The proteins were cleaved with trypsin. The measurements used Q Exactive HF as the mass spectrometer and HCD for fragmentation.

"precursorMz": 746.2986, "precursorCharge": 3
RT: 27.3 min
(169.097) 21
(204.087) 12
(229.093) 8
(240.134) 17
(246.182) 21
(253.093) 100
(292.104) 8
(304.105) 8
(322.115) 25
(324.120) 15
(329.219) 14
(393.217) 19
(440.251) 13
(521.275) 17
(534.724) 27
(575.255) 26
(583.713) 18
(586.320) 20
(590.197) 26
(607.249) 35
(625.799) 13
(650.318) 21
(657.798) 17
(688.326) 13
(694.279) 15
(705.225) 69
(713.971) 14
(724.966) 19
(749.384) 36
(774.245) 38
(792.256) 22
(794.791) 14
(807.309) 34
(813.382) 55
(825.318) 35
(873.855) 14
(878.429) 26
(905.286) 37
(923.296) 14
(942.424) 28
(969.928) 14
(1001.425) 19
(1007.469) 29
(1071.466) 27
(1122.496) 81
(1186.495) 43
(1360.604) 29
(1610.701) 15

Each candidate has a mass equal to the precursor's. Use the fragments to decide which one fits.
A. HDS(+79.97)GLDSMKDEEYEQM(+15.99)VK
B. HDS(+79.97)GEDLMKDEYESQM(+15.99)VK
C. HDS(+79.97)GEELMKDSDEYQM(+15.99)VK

Answer: A (HDS(+79.97)GLDSMKDEEYEQM(+15.99)VK). Number of matched b and y ions: 15 for A, 4 for B and 5 for C.

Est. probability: 99%
Explained peaks: 246.182 (y2), 253.093 (b2), 322.115 (b3-H3PO4), 329.219 (y3-CH4SO), 393.217 (y3), 521.275 (y4), 534.724 (b10-H3PO4^2+), 583.713 (b10^2+), 586.320 (y5-CH4SO), 590.197 (b5), 607.249 (b6-H3PO4), 625.799 (y10-CH4SO^2+), 650.318 (y5), 657.798 (y10^2+), 694.279 (b7-H3PO4), 705.225 (b6), 724.966 (p-CH4SO^3+), 749.384 (y6-CH4SO), 774.245 (b7-H2O), 792.256 (b7), 813.382 (y6), 825.318 (b8-H3PO4), 873.855 (b15-H3PO4^2+), 878.429 (y7-CH4SO), 905.286 (b8-H2O), 923.296 (b8), 942.424 (y7), 1001.425 (y17-H3PO4^2+), 1007.469 (y8-CH4SO), 1071.466 (y8), 1122.496 (y9-CH4SO), 1186.495 (y9)